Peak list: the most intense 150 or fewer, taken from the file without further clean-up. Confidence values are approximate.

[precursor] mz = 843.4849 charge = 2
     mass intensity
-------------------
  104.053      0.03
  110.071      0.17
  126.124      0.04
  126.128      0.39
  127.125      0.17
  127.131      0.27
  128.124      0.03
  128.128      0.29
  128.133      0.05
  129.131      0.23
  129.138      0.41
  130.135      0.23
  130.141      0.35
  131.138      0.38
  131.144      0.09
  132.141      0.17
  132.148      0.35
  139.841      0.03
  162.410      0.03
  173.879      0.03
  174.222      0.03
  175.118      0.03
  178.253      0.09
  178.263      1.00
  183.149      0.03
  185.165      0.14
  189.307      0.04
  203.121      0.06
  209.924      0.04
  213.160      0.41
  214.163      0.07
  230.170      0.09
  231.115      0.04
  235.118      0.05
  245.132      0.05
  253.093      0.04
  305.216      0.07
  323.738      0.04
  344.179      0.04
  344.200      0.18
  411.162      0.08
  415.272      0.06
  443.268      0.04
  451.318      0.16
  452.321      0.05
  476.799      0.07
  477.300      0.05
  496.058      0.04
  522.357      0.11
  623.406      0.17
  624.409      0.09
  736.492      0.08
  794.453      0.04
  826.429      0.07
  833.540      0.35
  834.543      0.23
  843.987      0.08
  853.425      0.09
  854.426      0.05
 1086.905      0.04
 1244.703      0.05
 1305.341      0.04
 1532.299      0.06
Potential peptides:
1. VIMVTGDHPITAK(+304.21) 99%
PTMs: a TMTpro tag on K13
Formula: C69[13C]7H129N17[15N]2O21S
Monoisotopic mass: 1684.9507 Da
Precursor error: +2.7 ppm
Share of listed intensity explained: 77%
Bonds covered: 8 of 12
Marked peaks:
y1 451.32
y2 522.36
y3 623.41
y4 736.49
y5 833.54
b2 213.16
b3 344.20
b4 443.27
b8 853.43
y6-18^2 476.80
a2 185.17
a4 415.27
int(MV-28) 203.12
int(MV) 231.12
int(HP) 235.12
int(IM) 245.13
int(DH) 253.09
int(TGDH) 411.16
imm(M) 104.05
imm(H) 110.07
whole tag 305.22
reporter 126.12
reporter 126.13
reporter 127.13
reporter 127.13
reporter 128.12
reporter 128.13
reporter 128.13
reporter 129.13
reporter 129.14
reporter 130.14
reporter 130.14
reporter 131.14
reporter 131.14
reporter 132.14
reporter 132.15
b2 isotope 214.16
y1 isotope 452.32
y6-18^2 isotope 477.30
y3 isotope 624.41
y5 isotope 834.54
b8 isotope 854.43

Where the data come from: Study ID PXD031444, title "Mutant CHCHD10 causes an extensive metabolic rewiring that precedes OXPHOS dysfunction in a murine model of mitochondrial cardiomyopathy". Sample species: Mus musculus. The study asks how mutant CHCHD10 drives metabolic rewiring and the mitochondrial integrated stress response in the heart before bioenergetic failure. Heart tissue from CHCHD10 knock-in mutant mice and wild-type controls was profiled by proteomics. Experimental condition: material: heart. The proteins underwent trypsin digestion. Note that the data were acquired on Orbitrap Fusion Lumos with HCD fragmentation.